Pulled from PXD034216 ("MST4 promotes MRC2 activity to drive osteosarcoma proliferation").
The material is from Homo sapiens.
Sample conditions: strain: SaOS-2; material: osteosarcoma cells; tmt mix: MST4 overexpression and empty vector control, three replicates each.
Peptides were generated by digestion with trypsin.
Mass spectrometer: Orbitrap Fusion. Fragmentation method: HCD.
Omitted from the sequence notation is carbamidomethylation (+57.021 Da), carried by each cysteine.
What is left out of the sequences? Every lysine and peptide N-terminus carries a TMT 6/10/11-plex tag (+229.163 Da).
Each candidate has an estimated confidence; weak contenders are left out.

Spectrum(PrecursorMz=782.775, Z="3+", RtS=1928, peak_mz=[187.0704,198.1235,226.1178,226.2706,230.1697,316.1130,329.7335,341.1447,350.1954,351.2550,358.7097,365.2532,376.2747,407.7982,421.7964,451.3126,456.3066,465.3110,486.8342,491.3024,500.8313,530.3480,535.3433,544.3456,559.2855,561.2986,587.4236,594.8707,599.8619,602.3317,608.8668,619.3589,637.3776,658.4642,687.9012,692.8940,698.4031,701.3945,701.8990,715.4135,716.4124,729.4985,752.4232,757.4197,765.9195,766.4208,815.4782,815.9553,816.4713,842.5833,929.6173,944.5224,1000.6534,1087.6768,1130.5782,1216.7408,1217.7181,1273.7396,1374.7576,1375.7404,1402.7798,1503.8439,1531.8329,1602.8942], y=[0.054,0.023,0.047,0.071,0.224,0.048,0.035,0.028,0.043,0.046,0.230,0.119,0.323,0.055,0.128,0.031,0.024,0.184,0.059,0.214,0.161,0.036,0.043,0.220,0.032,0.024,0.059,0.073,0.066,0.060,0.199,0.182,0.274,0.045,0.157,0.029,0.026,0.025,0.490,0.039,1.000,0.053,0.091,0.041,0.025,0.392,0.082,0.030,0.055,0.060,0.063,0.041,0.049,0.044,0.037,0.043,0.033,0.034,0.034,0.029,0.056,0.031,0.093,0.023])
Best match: KAALSASEGEEVPQDK, probability 99%
Modifications: only the fixed ones
Matched intensity: 85%
Bond coverage: 15 of 15
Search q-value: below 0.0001
Matched peaks: 187.0704 (int(EG)) | 198.1235 (int(PQ-CO)) | 226.1178 (int(PQ)) | 230.1697 (tag ion) | 316.1130 (int(EGE)) | 329.7335 (b2++) | 341.1447 (int(PQD)) | 350.1954 (y4-NH3++) | 358.7097 (y4++) | 365.2532 (b3++) | 376.2747 (y1) | 421.7964 (b4++) | 456.3066 (b5-H2O++) | 465.3110 (b5++) | 491.3024 (y2) | 500.8313 (b6++) | 535.3433 (b7-H2O++) | 544.3456 (b7++) | 587.4236 (b1) | 599.8619 (b8-H2O++) | 602.3317 (y3-NH3) | 608.8668 (b8++) | 619.3589 (y3) | 637.3776 (b9++) | 658.4642 (b2) | 692.8940 (b10-H2O++) | 698.4031 (y4-H2O) | 701.8990 (b10++) | 716.4124 (y4) | 729.4985 (b3) | 757.4197 (b11-H2O++) | 766.4208 (b11++) | 815.4782 (y5) | 815.9553 (b12++) | 842.5833 (b4) | 929.6173 (b5) | 944.5224 (y6) | 1000.6534 (b6) | 1087.6768 (b7) | 1130.5782 (y8) | 1273.7396 (b9) | 1402.7798 (b10) | 1503.8439 (a11) | 1531.8329 (b11)